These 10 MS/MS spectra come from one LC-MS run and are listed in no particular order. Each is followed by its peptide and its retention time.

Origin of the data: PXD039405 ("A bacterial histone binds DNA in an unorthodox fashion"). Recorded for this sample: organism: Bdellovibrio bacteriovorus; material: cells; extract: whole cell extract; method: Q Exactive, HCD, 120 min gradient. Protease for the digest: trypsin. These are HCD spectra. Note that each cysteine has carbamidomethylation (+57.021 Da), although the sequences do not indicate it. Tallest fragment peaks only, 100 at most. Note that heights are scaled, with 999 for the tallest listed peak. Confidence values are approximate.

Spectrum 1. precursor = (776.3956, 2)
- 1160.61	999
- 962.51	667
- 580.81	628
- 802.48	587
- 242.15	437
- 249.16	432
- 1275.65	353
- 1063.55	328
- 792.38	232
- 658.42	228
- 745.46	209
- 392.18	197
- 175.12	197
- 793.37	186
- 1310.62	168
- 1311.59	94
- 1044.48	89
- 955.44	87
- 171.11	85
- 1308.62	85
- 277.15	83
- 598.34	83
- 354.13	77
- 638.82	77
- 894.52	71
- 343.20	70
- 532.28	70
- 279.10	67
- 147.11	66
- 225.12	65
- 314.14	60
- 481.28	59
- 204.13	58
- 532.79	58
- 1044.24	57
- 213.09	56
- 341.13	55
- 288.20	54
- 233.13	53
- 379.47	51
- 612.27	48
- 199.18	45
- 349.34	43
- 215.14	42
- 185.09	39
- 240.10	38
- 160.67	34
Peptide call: IYDPTCGSGSLLIR (99%)
Fragment matches: {"175.12": "y1", "288.20": "y2", "658.42": "y6", "745.46": "y7", "802.48": "y8", "962.51": "y9", "1063.55": "y10", "532.28": "y10^2", "1160.61": "y11", "580.81": "y11^2", "1275.65": "y12", "277.15": "b2", "392.18": "b3", "249.16": "a2", "185.09": "int(DP-CO)", "213.09": "int(DP)", "279.10": "int(YD)", "314.14": "int(DPT)"}
Recorded at 108.1 min

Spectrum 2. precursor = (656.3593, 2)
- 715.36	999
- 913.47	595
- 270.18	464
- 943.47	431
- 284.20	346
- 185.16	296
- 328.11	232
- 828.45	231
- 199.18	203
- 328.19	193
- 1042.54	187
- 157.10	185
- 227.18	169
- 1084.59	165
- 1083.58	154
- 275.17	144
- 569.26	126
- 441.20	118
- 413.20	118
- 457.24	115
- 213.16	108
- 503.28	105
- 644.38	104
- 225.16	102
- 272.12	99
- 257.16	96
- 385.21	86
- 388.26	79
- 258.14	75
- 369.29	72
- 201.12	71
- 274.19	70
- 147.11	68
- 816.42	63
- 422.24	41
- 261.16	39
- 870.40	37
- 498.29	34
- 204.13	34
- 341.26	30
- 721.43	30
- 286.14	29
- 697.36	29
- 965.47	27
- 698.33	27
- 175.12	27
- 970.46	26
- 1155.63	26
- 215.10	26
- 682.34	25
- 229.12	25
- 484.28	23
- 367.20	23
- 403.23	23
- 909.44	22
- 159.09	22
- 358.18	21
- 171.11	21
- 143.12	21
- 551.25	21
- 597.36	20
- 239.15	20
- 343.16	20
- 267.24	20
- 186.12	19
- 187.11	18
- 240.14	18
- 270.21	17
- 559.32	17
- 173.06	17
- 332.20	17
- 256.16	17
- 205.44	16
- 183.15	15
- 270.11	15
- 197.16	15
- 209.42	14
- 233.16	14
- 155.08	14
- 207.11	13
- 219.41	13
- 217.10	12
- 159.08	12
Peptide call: GVLVDIPDDIQK (99%)
Fragment matches: {"147.11": "y1", "275.17": "y2", "388.26": "y3", "503.28": "y4", "715.36": "y6", "358.18": "y6^2", "828.45": "y7", "943.47": "y8", "1042.54": "y9", "1155.63": "y10", "157.10": "b2", "270.18": "b3", "484.28": "b5", "597.36": "b6", "257.16": "y2-H2O", "258.14": "y2-NH3", "697.36": "y6-H2O", "698.33": "y6-NH3", "185.16": "int(VL-CO)", "187.11": "int(VD-CO)", "201.12": "int(DI-CO)", "213.16": "int(VL)", "215.10": "int(VD)", "229.12": "int(DI)", "328.11": "int(PDD)", "328.19": "int(LVD)", "441.20": "int(DIPD)", "569.26": "int(PDDIQ)"}
Probably co-isolated: LIGLPGDQIEVR (2+, m/z 655.38): y1 175.12, b2 227.18, y2 274.19, b3 284.20, y3 403.23, y5 644.38, y7 816.42, y8 913.47, y10 1083.58
Recorded at 109.8 min

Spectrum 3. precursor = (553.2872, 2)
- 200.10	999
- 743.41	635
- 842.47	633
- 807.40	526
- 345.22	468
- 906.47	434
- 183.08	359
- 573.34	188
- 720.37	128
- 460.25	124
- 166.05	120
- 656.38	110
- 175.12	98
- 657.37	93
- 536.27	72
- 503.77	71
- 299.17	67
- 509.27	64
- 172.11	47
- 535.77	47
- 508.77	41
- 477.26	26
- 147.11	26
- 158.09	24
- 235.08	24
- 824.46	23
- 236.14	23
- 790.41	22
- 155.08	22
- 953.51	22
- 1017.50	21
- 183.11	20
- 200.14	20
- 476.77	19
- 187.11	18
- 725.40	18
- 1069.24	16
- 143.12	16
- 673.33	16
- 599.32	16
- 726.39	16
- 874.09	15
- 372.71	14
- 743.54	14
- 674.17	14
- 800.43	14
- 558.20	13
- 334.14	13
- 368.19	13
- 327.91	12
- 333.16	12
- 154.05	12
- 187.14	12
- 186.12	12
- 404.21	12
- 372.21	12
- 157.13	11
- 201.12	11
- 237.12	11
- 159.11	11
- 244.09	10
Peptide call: AQVSM[Oxidation]LDGIR (99%)
Fragment matches: {"175.12": "y1", "345.22": "y3", "460.25": "y4", "573.34": "y5", "720.37": "y6", "807.40": "y7", "404.21": "y7^2", "906.47": "y8", "200.10": "b2", "299.17": "b3", "158.09": "y1-NH3", "656.38": "y6-CH4SO", "743.41": "y7-CH4SO", "372.21": "y7-CH4SO^2", "842.47": "y8-CH4SO", "1017.50": "y9-NH3", "508.77": "y9-H2O^2", "183.08": "b2-NH3", "368.19": "b4-H2O", "172.11": "a2", "159.11": "int(VS-CO)", "187.11": "int(VS)", "235.08": "int(SM[Oxidation])", "334.14": "int(VSM[Oxidation])"}
Recorded at 65.4 min

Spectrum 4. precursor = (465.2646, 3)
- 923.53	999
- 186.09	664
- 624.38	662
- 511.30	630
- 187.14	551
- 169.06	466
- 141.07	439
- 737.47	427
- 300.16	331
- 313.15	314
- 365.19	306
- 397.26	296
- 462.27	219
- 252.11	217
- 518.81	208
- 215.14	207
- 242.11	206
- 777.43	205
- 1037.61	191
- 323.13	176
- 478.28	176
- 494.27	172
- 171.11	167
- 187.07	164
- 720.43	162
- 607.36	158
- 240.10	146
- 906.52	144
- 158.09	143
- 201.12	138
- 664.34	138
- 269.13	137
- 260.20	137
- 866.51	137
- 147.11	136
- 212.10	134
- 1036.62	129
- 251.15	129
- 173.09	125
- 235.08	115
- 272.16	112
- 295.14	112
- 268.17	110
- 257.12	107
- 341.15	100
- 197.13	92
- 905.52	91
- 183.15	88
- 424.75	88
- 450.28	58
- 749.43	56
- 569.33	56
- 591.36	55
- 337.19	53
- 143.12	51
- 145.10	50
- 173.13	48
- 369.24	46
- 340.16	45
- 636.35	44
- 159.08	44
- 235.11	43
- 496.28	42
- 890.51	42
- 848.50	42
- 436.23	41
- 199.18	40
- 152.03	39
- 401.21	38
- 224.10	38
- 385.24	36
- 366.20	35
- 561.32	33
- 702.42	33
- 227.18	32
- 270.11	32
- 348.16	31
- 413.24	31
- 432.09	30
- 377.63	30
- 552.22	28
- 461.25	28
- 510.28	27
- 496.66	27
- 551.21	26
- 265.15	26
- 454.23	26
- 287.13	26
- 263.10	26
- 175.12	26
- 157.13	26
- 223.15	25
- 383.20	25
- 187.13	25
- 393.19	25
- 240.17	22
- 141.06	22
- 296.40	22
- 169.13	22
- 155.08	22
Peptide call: ANATLGEIINHLK (99%)
Fragment matches: {"147.11": "y1", "260.20": "y2", "397.26": "y3", "511.30": "y4", "624.38": "y5", "737.47": "y6", "369.24": "y6^2", "866.51": "y7", "923.53": "y8", "462.27": "y8^2", "1036.62": "y9", "518.81": "y9^2", "569.33": "y10^2", "186.09": "b2", "257.12": "b3", "494.27": "y4-NH3", "607.36": "y5-NH3", "848.50": "y7-H2O", "424.75": "y7-H2O^2", "905.52": "y8-H2O", "169.06": "b2-NH3", "240.10": "b3-NH3", "340.16": "b4-H2O", "341.15": "b4-NH3", "454.23": "b5-NH3", "158.09": "a2", "143.12": "int(LG-CO)", "145.10": "int(AT-CO)", "155.08": "int(AT-H2O)", "159.08": "int(GE-CO)", "171.11": "int(LG)", "173.09": "int(AT)", "187.07": "int(GE)", "187.14": "int(TL-CO)", "197.13": "int(TL-H2O)", "199.18": "int(II-CO)", "215.14": "int(TL)", "223.15": "int(HL-CO)", "227.18": "int(II)", "251.15": "int(HL)", "252.11": "int(NH)", "269.13": "int(NAT-H2O)", "272.16": "int(TLG)", "287.13": "int(NAT)", "300.16": "int(LGE)", "365.19": "int(INH)", "401.21": "int(TLGE)", "413.24": "int(LGEI)", "478.28": "int(IINH)"}
Recorded at 103.3 min

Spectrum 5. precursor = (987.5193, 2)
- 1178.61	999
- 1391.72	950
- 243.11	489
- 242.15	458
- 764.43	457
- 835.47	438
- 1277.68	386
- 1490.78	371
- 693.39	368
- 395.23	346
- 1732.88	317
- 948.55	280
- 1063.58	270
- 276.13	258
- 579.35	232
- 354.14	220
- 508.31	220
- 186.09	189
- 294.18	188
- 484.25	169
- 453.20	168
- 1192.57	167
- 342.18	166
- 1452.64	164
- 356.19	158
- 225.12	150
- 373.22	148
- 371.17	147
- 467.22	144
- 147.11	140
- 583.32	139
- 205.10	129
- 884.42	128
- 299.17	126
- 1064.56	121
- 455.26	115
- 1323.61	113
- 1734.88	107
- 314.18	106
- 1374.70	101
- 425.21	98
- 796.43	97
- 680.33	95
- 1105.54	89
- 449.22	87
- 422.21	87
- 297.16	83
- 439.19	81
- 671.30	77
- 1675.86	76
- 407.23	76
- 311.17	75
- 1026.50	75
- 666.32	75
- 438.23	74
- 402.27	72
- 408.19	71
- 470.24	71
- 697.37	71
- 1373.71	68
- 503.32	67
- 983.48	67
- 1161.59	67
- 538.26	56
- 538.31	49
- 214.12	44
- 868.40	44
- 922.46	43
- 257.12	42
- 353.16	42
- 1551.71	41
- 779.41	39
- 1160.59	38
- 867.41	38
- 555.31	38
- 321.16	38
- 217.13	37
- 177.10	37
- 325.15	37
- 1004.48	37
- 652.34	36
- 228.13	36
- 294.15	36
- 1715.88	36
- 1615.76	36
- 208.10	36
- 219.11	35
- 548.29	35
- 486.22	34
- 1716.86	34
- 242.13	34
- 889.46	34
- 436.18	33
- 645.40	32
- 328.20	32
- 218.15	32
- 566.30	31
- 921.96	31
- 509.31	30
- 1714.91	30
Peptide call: LQGGQVNVDDLAANALTFK (99%)
Fragment matches: {"147.11": "y1", "294.18": "y2", "395.23": "y3", "508.31": "y4", "579.35": "y5", "693.39": "y6", "764.43": "y7", "835.47": "y8", "948.55": "y9", "1063.58": "y10", "1178.61": "y11", "1277.68": "y12", "1391.72": "y13", "1490.78": "y14", "1675.86": "y16", "1732.88": "y17", "242.15": "b2", "299.17": "b3", "356.19": "b4", "484.25": "b5", "583.32": "b6", "697.37": "b7", "796.43": "b8", "1160.59": "y11-H2O", "1373.71": "y13-H2O", "1374.70": "y13-NH3", "922.46": "y18-NH3^2", "225.12": "b2-NH3", "467.22": "b5-NH3", "566.30": "b6-NH3", "680.33": "b7-NH3", "328.20": "a4", "186.09": "int(QG)", "214.12": "int(VN)", "228.13": "int(QV)", "243.11": "int(QGG)", "257.12": "int(AAN)", "342.18": "int(QVN)", "371.17": "int(QGGQ)"}
Probably co-isolated: GFAFVEMSTDDEAATAIAK (2+, m/z 987.46): b2 205.10, y2 218.15, b3 276.13, y4 402.27, y5 503.32, y7 645.40, y9 889.46, y10 1004.48, y11 1105.54, y12 1192.57, y13 1323.61
Recorded at 125.9 min

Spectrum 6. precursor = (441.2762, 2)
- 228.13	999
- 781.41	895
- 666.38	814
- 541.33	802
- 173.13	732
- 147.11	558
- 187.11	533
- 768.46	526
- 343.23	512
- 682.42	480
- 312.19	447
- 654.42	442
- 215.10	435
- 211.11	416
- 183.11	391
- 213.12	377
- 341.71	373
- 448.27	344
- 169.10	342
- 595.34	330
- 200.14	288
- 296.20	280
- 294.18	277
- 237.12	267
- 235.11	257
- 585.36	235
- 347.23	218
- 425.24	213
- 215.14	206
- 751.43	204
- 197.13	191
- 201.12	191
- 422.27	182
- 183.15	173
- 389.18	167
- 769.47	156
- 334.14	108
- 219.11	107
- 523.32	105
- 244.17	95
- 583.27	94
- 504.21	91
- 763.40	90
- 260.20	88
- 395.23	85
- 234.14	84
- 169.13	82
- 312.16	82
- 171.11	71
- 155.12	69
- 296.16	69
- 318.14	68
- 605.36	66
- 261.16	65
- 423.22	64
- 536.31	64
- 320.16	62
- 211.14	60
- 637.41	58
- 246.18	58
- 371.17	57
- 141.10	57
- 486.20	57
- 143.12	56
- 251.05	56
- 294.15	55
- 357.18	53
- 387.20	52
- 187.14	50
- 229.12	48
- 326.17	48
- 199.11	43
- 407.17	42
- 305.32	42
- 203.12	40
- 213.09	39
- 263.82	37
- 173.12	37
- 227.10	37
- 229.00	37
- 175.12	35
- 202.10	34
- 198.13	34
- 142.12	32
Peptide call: LNITPPVK (99%)
Fragment matches: {"147.11": "y1", "246.18": "y2", "343.23": "y3", "541.33": "y5", "654.42": "y6", "768.46": "y7", "228.13": "b2", "422.27": "y4-H2O", "523.32": "y5-H2O", "751.43": "y7-NH3", "211.11": "b2-NH3", "425.24": "b4-NH3", "200.14": "a2", "294.18": "int(PPV)", "312.19": "int(ITP)", "395.23": "int(TPPV)"}
Recorded at 71.9 min

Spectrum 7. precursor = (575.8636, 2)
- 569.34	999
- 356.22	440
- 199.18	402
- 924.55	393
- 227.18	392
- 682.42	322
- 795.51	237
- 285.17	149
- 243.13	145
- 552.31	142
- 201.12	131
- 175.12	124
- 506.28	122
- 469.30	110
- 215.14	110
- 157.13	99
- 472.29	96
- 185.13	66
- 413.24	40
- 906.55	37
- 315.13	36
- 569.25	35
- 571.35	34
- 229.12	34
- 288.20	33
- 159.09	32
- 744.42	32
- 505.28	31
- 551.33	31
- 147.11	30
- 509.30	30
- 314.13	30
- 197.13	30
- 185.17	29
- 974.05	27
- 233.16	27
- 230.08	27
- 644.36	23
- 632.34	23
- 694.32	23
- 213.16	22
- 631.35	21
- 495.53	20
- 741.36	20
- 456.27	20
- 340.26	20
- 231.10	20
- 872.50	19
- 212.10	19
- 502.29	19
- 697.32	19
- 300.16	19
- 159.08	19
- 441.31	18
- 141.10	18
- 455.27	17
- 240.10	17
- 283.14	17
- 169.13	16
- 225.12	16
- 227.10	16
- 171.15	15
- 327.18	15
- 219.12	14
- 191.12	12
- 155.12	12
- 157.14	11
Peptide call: LLEIIPPSIR (99%)
Fragment matches: {"175.12": "y1", "288.20": "y2", "472.29": "y4", "569.34": "y5", "285.17": "y5^2", "682.42": "y6", "795.51": "y7", "924.55": "y8", "227.18": "b2", "356.22": "b3", "469.30": "b4", "551.33": "y5-H2O", "552.31": "y5-NH3", "906.55": "y8-H2O", "199.18": "a2", "441.31": "a4", "201.12": "int(SI)", "215.14": "int(LE-CO)", "225.12": "int(LE-H2O)", "243.13": "int(LE)"}
Recorded at 120.9 min

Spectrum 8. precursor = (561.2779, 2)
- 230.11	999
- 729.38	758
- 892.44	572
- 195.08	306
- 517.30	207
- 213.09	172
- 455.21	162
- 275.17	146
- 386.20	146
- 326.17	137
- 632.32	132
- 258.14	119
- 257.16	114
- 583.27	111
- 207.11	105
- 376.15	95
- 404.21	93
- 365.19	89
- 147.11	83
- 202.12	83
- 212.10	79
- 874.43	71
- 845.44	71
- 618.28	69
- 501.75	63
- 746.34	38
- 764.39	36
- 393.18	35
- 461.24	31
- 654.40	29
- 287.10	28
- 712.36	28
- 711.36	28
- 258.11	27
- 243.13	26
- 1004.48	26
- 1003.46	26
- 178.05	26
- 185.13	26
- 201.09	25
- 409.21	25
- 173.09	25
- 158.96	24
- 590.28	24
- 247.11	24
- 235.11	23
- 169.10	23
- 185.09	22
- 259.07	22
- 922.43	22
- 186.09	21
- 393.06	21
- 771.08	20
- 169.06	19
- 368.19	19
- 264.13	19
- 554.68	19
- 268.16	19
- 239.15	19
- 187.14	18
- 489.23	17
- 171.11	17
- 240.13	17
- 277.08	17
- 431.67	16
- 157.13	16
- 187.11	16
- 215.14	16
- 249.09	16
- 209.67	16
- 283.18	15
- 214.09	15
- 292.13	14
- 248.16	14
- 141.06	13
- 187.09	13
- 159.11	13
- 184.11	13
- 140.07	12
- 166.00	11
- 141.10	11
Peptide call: TQYPDIEQK (99%)
Fragment matches: {"147.11": "y1", "275.17": "y2", "404.21": "y3", "517.30": "y4", "632.32": "y5", "729.38": "y6", "365.19": "y6^2", "892.44": "y7", "230.11": "b2", "393.18": "b3", "257.16": "y2-H2O", "258.14": "y2-NH3", "386.20": "y3-H2O", "711.36": "y6-H2O", "874.43": "y7-H2O", "1003.46": "y8-NH3", "501.75": "y8-H2O^2", "212.10": "b2-H2O", "213.09": "b2-NH3", "376.15": "b3-NH3", "202.12": "a2", "215.14": "int(IE-CO)", "243.13": "int(IE)", "258.11": "int(EQ)", "264.13": "int(QY-CO)", "292.13": "int(QY)", "326.17": "int(PDI)", "455.21": "int(PDIE)", "489.23": "int(YPDI)"}
Recorded at 58.3 min

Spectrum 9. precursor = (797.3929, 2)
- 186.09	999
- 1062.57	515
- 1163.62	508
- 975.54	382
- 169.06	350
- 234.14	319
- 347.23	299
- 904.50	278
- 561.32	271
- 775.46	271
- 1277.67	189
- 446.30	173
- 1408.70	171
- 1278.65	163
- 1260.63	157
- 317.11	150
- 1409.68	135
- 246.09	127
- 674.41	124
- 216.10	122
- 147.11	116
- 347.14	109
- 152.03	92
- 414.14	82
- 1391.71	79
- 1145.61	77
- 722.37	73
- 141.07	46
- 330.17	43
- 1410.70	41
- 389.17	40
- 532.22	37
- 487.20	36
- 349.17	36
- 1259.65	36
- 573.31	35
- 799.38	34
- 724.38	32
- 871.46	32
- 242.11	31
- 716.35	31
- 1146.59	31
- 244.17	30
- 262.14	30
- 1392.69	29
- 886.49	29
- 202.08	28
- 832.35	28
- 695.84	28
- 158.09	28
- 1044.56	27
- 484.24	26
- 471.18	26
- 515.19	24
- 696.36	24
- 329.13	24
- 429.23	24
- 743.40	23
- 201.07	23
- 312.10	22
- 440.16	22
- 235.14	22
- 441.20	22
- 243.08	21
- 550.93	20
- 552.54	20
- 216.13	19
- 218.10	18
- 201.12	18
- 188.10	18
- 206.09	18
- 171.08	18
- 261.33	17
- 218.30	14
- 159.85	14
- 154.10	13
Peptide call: GQMNTSAETIDVLSK (99%)
Fragment matches: {"147.11": "y1", "234.14": "y2", "347.23": "y3", "446.30": "y4", "561.32": "y5", "674.41": "y6", "775.46": "y7", "904.50": "y8", "975.54": "y9", "1062.57": "y10", "1163.62": "y11", "1277.67": "y12", "1408.70": "y13", "186.09": "b2", "532.22": "b5", "216.13": "y2-H2O", "886.49": "y8-H2O", "1044.56": "y10-H2O", "1145.61": "y11-H2O", "1146.59": "y11-NH3", "573.31": "y11-H2O^2", "1259.65": "y12-H2O", "1260.63": "y12-NH3", "695.84": "y13-H2O^2", "169.06": "b2-NH3", "414.14": "b4-NH3", "515.19": "b5-NH3", "158.09": "a2", "188.10": "int(NT-CO)", "201.12": "int(LS)", "216.10": "int(NT)", "218.10": "int(MN-CO)", "246.09": "int(MN)", "329.13": "int(MNT-H2O)", "330.17": "int(TID)", "347.14": "int(MNT)", "429.23": "int(TIDV)"}
Recorded at 90.8 min

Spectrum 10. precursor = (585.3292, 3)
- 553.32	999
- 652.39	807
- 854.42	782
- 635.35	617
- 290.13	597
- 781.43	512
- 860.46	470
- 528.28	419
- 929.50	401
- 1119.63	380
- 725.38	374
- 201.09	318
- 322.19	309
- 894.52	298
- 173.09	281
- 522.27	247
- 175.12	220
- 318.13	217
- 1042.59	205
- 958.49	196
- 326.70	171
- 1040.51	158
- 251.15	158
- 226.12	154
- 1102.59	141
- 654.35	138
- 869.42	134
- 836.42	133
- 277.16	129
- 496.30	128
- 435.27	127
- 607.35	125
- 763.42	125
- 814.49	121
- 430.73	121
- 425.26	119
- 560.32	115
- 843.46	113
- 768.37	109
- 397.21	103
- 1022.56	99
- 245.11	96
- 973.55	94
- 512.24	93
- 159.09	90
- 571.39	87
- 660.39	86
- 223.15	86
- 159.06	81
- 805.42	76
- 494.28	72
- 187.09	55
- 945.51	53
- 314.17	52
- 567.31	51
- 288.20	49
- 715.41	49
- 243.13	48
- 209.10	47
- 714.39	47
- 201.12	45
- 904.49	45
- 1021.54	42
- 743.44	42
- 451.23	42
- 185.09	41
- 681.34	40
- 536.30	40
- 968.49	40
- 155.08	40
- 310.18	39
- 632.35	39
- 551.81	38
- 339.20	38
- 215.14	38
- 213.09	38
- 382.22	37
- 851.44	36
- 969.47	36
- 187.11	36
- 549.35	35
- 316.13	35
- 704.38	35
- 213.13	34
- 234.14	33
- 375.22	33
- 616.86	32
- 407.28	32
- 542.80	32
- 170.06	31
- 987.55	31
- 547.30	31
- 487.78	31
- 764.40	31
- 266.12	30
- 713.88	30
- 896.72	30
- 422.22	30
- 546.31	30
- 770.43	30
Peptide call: AELAHLPQLEVGAHLR (98%)
Fragment matches: {"175.12": "y1", "288.20": "y2", "425.26": "y3", "213.13": "y3^2", "496.30": "y4", "553.32": "y5", "277.16": "y5^2", "652.39": "y6", "326.70": "y6^2", "781.43": "y7", "894.52": "y8", "1022.56": "y9", "1119.63": "y10", "560.32": "y10^2", "616.86": "y11^2", "201.09": "b2", "314.17": "b3", "522.27": "b5", "635.35": "b6", "860.46": "b8", "430.73": "b8^2", "973.55": "b9", "1102.59": "b10", "536.30": "y5-NH3", "763.42": "y7-H2O", "764.40": "y7-NH3", "382.22": "y7-H2O^2", "551.81": "y10-NH3^2", "714.39": "b7-H2O", "422.22": "b8-NH3^2", "542.80": "b10-H2O^2", "725.38": "b14-NH3^2", "173.09": "a2", "607.35": "a6", "209.10": "int(AH)", "215.14": "int(EL-CO)", "223.15": "int(HL-CO)", "226.12": "int(PQ)", "243.13": "int(EL)", "251.15": "int(HL)", "266.12": "int(GAH)", "322.19": "int(LAH)", "339.20": "int(LPQ)", "435.27": "int(LAHL)", "451.23": "int(ELAH)", "567.31": "int(PQLEV)"}
Recorded at 88.9 min